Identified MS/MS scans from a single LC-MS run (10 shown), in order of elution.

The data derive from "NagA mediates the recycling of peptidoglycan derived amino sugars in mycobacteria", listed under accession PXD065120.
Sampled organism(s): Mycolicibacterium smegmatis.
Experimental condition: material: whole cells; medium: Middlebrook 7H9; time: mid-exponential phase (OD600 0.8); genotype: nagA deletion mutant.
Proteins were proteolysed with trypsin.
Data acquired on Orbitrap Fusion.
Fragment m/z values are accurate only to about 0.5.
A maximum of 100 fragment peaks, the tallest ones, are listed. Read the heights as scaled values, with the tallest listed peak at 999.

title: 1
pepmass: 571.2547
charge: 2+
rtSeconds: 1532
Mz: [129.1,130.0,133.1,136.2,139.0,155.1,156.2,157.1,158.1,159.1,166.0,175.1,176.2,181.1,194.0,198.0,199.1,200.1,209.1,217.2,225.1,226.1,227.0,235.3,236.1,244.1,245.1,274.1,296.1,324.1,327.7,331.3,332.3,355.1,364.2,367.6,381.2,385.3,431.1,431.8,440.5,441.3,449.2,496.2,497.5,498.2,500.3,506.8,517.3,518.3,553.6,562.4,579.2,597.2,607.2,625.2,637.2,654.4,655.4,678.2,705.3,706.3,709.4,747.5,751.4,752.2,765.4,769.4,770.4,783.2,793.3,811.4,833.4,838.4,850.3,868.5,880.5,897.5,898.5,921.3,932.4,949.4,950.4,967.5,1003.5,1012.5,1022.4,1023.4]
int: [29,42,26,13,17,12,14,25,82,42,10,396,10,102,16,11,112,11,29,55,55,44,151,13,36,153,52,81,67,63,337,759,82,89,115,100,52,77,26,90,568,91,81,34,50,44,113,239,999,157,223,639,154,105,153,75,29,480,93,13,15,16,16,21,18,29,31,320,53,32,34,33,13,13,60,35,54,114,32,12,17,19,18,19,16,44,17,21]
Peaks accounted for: 175.1: y1; 274.1: y2; 331.3: y3; 517.3: y4; 654.4: y5; 327.7: y5 2+; 769.4: y6; 385.3: y6 2+; 897.5: y7; 449.2: y7 2+; 1012.5: y8; 506.8: y8 2+; 245.1: b2; 625.2: b5; 811.4: b6; 157.1: y1-H2O; 158.1: y1-NH3; 500.3: y4-NH3; 637.2: y5-NH3; 880.5: y7-NH3; 227.0: b2-H2O; 355.1: b3-H2O; 607.2: b5-H2O; 793.3: b6-H2O; 850.3: b7-H2O; 217.2: a2; 597.2: a5; 562.4: parent-H2O 2+; 518.3: y4 13C; 655.4: y5 13C; 770.4: y6 13C; 898.5: y7 13C
Best match: EDQDHWGVR (confidence 99%)
Chemical formula: C48H68N16O17; Calculated mass: 1140.4948 Da; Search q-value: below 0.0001

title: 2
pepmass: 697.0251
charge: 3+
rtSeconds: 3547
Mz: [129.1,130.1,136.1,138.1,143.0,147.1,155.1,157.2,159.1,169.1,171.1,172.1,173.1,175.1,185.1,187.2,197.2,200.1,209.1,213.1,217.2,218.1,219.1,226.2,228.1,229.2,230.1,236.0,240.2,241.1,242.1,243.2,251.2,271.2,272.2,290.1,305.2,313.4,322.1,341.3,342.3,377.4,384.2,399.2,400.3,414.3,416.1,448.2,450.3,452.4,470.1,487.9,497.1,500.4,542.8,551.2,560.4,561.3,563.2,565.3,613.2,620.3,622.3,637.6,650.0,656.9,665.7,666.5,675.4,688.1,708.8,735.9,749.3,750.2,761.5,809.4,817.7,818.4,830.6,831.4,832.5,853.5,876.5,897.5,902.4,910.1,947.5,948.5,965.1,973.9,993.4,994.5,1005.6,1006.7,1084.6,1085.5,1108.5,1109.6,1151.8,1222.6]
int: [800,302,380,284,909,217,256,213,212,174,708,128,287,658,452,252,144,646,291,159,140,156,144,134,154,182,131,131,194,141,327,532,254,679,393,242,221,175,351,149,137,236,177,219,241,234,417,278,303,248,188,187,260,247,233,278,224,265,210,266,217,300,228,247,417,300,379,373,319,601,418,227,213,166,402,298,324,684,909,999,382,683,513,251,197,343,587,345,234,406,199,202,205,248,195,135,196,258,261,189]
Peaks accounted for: 175.1: y1; 448.2: y4; 561.3: y5; 761.5: y7; 876.5: y8; 947.5: y9; 1084.6: y10; 542.8: y10 2+; 749.3: y14 2+; 853.5: y16 2+; 910.1: y17 2+; 973.9: y19 2+; 650.0: y19 3+; 143.0: b2; 200.1: b3; 271.2: b4; 384.2: b5; 1005.6: b11; 708.8: b15 2+; 157.2: y1-H2O; 229.2: y2-NH3; 948.5: y9 13C; 1085.5: y10 13C
Best match: AAGAIAHLNADHADSLLAMAR (confidence 99%)
Chemical formula: C88H145N29O28S; Calculated mass: 2088.0535 Da; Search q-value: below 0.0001

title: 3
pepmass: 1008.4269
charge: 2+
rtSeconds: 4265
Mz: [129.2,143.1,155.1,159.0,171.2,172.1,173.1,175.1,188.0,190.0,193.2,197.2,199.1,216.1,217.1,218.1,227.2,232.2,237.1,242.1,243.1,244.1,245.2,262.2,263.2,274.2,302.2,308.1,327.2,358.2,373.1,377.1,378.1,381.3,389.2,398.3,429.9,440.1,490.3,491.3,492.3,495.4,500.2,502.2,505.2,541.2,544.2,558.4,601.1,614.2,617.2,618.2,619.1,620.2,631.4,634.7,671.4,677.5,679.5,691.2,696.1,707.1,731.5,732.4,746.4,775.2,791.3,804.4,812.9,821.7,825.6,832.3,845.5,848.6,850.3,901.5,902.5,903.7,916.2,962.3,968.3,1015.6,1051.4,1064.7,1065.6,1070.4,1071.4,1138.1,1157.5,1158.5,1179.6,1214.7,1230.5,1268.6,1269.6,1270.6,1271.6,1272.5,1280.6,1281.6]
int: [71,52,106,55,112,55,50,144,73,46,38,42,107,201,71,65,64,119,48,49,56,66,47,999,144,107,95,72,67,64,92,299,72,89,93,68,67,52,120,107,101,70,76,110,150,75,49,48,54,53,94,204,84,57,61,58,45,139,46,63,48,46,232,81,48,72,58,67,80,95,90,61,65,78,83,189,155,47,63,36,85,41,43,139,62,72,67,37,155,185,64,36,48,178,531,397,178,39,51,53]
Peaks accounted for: 175.1: y1; 232.2: y2; 505.2: y5; 620.2: y6; 850.3: y8; 1070.4: y10; 1157.5: y11; 1270.6: y12; 617.2: b6; 746.4: b7; 832.3: y8-H2O; 227.2: b2-H2O; 1271.6: y12 13C
Best match: EDPGFAEISGYTEDSGEGR (confidence 90%)
Chemical formula: C84H122N22O36; Calculated mass: 2014.8392 Da; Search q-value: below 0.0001

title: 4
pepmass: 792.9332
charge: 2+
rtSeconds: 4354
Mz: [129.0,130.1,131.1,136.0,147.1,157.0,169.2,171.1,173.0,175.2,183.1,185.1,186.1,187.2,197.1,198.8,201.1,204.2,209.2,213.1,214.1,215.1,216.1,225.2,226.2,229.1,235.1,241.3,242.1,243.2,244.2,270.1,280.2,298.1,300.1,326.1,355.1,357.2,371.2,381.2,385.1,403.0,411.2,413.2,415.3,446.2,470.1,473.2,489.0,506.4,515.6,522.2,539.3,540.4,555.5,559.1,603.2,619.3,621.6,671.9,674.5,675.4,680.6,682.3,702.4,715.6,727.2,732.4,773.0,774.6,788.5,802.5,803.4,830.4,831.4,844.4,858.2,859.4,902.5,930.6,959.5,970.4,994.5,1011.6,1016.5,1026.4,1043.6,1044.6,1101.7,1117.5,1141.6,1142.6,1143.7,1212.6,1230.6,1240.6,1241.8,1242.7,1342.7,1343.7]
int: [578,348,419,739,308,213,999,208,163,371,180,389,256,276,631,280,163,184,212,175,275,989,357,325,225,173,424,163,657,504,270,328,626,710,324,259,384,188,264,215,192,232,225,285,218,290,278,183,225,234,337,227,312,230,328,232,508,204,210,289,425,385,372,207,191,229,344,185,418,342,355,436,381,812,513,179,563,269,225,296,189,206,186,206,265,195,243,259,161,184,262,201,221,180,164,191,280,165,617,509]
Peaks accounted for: 175.2: y1; 715.6: y7; 844.4: y8; 959.5: y9; 1117.5: y11; 1230.6: y12; 1343.7: y13; 242.1: b2; 355.1: b3; 539.3: b5; 1240.6: b12; 157.0: y1-H2O; 229.1: y2-NH3; 225.2: b2-NH3; 522.2: b5-NH3; 214.1: a2; 1212.6: y12-H2O or a12
Best match: IQLIASDEVAAEVAR (confidence 90%)
Chemical formula: C68H117N19O24; Calculated mass: 1583.8519 Da; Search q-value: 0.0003

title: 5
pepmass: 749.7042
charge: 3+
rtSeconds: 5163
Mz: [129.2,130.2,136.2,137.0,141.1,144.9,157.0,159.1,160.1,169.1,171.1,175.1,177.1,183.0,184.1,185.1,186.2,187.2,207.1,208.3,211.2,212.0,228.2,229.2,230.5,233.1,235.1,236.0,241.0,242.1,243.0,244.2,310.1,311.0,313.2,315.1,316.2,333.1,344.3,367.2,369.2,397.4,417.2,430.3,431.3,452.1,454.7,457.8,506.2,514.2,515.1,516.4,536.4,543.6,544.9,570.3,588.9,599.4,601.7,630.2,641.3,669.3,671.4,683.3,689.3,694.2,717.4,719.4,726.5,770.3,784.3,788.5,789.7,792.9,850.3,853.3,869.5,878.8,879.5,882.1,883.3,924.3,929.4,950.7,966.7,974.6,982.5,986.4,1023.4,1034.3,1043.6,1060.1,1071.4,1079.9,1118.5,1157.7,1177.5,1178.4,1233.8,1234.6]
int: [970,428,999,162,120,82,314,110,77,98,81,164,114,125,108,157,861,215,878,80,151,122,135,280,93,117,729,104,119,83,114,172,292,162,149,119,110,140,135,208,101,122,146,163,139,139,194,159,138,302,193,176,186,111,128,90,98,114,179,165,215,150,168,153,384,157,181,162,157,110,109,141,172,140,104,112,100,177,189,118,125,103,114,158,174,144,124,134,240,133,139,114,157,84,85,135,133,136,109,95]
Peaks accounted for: 310.1: y2; 367.2: y3; 514.2: y4; 982.5: y9; 588.9: y11 2+; 719.4: y14 2+; 792.9: y15 2+; 950.7: y18 2+; 235.1: b2; 1071.4: b10; 536.4: b10 2+; 207.1: a2; 850.3: b8-NH3 or y8-H2O; 136.2: immonium Y
Best match: YAINNSFGFGGHNVALAFGKY (confidence 98%)
Chemical formula: C106H147N27O28; Calculated mass: 2246.0909 Da; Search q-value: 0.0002

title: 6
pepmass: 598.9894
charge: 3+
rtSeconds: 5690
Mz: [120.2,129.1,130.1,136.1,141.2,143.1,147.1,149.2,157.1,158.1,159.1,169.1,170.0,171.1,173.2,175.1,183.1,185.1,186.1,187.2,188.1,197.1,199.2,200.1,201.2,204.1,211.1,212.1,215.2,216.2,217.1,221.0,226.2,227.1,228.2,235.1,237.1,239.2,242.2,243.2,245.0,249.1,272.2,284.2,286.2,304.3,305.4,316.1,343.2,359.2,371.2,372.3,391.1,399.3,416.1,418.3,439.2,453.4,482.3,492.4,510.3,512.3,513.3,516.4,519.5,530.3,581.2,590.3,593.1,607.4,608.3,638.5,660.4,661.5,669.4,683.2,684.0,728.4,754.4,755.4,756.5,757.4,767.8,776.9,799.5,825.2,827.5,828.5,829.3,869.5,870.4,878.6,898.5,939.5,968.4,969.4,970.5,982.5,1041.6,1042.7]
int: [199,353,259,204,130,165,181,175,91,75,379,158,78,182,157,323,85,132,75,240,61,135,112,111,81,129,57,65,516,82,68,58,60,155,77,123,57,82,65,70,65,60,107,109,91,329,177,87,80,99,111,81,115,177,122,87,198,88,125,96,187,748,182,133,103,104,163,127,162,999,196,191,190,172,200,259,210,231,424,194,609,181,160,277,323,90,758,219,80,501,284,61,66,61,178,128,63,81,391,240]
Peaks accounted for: 175.1: y1; 439.2: y3; 510.3: y4; 607.4: y5; 304.3: y5 2+; 754.4: y6; 869.5: y7; 968.4: y8; 399.3: b3; 512.3: b4; 756.5: b6; 827.5: b7; 1041.6: b9; 157.1: y1-H2O; 590.3: y5-NH3; 129.1: a1; 242.2: a2; 371.2: a3; 120.2: immonium F; 136.1: immonium Y; 513.3: b4 13C; 608.3: y5 13C; 755.4: y6 13C; 757.4: b6 13C; 828.5: b7 13C; 870.4: y7 13C; 969.4: y8 13C; 1042.7: b9 13C
Best match: RLELPFAVDFPATYR (confidence 99%)
Chemical formula: C85H127N21O22; Calculated mass: 1793.9465 Da; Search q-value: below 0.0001

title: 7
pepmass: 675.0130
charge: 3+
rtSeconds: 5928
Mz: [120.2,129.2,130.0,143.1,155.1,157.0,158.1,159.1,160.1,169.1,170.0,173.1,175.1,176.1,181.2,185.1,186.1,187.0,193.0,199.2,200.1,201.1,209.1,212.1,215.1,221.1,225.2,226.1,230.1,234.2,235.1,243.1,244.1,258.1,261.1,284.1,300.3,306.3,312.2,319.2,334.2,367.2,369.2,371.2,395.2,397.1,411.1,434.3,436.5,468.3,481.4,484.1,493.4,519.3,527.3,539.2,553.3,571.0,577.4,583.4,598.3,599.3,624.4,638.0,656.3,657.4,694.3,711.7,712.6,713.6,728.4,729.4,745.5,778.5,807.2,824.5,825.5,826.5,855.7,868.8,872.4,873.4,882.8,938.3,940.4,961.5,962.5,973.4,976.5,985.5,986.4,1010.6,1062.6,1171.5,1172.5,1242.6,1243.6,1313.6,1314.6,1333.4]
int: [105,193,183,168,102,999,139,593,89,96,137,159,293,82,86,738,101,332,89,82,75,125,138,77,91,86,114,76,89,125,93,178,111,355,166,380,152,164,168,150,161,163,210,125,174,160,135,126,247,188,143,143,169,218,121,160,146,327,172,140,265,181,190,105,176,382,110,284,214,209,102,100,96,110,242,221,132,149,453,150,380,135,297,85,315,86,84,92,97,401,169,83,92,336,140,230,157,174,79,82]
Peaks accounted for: 175.1: y1; 319.2: y3; 519.3: y5; 656.3: y6; 872.4: y8; 985.5: y9; 493.4: y9 2+; 1171.5: y10; 1242.6: y11; 1313.6: y12; 657.4: y12 2+; 778.5: y14 2+; 807.2: y15 2+; 855.7: y16 2+; 571.0: y16 3+; 976.5: y18 2+; 185.1: b2; 411.1: b4; 468.3: b5; 157.0: a2 or y1-H2O; 159.1: immonium W; 873.4: y8 13C; 986.4: y9 13C; 1172.5: y10 13C; 1243.6: y11 13C; 1314.6: y12 13C
Best match: ALEPGELAAWLSEHSLGSR (confidence 99%)
Chemical formula: C89H139N25O29; Calculated mass: 2022.0171 Da; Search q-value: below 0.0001

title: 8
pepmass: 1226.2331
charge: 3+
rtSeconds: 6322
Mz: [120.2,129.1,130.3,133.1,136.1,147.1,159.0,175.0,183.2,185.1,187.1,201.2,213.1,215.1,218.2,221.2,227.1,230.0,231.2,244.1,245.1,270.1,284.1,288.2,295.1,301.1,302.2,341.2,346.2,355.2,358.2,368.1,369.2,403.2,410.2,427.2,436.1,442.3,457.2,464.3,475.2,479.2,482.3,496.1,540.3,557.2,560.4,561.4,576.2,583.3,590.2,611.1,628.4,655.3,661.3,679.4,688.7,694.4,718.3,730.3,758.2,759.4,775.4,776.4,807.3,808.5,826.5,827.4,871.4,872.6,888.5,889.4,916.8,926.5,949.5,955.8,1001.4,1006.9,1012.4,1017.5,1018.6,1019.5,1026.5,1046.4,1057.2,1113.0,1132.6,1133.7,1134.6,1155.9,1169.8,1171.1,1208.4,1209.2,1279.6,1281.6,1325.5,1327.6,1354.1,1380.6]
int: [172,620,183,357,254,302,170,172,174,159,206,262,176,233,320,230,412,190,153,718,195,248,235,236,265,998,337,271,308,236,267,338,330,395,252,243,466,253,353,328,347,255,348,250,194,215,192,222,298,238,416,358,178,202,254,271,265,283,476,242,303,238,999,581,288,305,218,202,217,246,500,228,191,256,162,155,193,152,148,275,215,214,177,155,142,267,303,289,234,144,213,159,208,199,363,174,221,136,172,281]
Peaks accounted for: 147.1: y1; 218.2: y2; 346.2: y3; 475.2: y4; 590.2: y5; 661.3: y6; 718.3: y7; 775.4: y8; 888.5: y9; 1017.5: y10; 1132.6: y11; 1279.6: y12; 1380.6: y13; 1113.0: y21 2+; 244.1: b2; 301.1: b3; 464.3: b4; 611.1: b5; 758.2: b6; 871.4: b7; 129.1: y1-H2O; 227.1: b2-NH3; 284.1: b3-NH3; 1012.4: b9-NH3; 730.3: a6; 120.2: immonium F; 136.1: immonium Y; 776.4: y8 13C; 889.4: y9 13C; 1018.6: y10 13C
Best match: DQGYM[Oxidation]FITGPDVIKDVTGEDVTFDELGGADEQAK (confidence 99%)
Chemical formula: C159H242N38O60S; Calculated mass: 3675.6774 Da; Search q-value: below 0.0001

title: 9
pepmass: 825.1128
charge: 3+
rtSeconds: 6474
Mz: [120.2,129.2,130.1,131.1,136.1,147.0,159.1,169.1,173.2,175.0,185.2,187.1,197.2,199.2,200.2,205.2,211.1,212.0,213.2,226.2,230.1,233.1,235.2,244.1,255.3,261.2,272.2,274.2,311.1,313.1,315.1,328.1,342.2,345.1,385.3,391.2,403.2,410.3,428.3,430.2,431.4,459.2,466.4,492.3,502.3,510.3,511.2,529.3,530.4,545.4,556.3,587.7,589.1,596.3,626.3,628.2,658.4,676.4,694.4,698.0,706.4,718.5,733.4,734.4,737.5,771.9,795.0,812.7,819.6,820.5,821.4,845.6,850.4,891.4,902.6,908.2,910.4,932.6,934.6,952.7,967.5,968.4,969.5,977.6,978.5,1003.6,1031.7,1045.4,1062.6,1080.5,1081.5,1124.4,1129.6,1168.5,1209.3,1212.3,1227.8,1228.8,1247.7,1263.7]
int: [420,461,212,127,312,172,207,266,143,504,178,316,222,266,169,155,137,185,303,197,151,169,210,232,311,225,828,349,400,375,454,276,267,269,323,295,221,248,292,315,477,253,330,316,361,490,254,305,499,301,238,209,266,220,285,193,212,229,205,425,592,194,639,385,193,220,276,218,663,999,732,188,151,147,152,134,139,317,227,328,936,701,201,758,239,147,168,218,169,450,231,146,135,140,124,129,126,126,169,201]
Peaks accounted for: 175.0: y1; 272.2: y2; 385.3: y3; 529.3: y5; 676.4: y6; 733.4: y7; 820.5: y8; 967.5: y9; 1080.5: y10; 1227.8: y11; 771.9: y15 2+; 159.1: b2; 199.2: b4 2+; 510.3: b5; 706.4: b7; 410.3: b8 2+; 932.6: b9; 1003.6: b10; 502.3: b10 2+; 1045.4: b21 2+; 658.4: y6-H2O; 1062.6: y10-H2O; 492.3: b5-H2O; 120.2: immonium F; 734.4: y7 13C; 968.4: y9 13C; 1081.5: y10 13C
Best match: SAHTLPVLLAGADFIFSGFGSIPR (confidence 99%)
Chemical formula: C116H177N29O31; Calculated mass: 2472.3165 Da; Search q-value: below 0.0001

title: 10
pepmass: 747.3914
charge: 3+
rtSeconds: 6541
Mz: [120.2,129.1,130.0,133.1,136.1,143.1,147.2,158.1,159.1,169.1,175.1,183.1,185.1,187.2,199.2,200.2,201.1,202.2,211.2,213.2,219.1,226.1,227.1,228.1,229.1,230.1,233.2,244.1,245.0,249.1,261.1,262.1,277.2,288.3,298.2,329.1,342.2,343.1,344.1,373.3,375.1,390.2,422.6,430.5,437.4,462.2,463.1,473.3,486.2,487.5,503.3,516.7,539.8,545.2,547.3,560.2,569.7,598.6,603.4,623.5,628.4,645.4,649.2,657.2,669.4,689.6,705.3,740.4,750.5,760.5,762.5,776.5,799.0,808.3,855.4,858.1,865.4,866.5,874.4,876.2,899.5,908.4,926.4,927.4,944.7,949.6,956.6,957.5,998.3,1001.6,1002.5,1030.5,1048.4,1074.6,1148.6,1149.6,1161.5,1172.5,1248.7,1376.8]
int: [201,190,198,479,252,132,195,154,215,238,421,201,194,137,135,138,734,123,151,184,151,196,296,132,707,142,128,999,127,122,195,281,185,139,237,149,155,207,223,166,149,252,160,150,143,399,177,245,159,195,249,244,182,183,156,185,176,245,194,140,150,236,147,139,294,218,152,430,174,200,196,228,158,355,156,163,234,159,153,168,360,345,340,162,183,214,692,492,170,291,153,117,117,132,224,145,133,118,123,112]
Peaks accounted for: 147.2: y1; 262.1: y2; 390.2: y4; 503.3: y5; 944.7: y9; 1001.6: y10; 1148.6: y11; 1376.8: y13; 762.5: y14 2+; 876.2: y16 2+; 949.6: y17 2+; 244.1: b2; 343.1: b3; 926.4: b16 2+; 129.1: y1-H2O; 486.2: y5-NH3; 226.1: b2-H2O; 227.1: b2-NH3; 120.2: immonium F; 1002.5: y10 13C; 1149.6: y11 13C
Best match: DQVFNLFEVFGVDKVLGADK (confidence 99%)
Chemical formula: C104H158N24O31; Calculated mass: 2239.1525 Da; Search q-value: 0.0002